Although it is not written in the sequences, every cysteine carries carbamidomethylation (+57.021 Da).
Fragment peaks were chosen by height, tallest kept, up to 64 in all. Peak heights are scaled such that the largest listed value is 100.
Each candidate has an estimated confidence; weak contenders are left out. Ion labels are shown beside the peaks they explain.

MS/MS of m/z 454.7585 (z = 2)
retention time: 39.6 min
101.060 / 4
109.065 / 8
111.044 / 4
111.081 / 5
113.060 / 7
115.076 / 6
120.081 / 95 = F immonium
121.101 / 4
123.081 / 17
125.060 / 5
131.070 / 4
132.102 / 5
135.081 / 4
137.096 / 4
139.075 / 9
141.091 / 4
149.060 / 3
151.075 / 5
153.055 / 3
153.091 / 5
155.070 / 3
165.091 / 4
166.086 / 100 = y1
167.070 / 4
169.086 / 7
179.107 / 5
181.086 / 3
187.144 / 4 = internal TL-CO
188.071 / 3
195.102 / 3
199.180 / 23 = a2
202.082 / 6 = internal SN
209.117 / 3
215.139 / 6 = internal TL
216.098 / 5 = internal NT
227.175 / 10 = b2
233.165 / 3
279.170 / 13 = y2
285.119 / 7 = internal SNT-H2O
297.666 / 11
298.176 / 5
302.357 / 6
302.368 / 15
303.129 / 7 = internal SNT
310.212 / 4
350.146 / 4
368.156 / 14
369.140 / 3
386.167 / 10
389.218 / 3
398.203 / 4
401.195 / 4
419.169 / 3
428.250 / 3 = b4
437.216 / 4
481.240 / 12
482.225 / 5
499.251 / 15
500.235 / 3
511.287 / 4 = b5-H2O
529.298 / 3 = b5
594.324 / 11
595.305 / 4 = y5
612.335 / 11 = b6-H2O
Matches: {"LISNTTLF": 0.99}
Mods: none | Formula: C42H69N9O13 | Backbone bonds with an ion: 6 of 7 | Measured neutral mass: 907.502 Da

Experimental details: Origin (species): Legionella pneumophila. For digestion, trypsin was used. These are HCD spectra acquired on Q Exactive.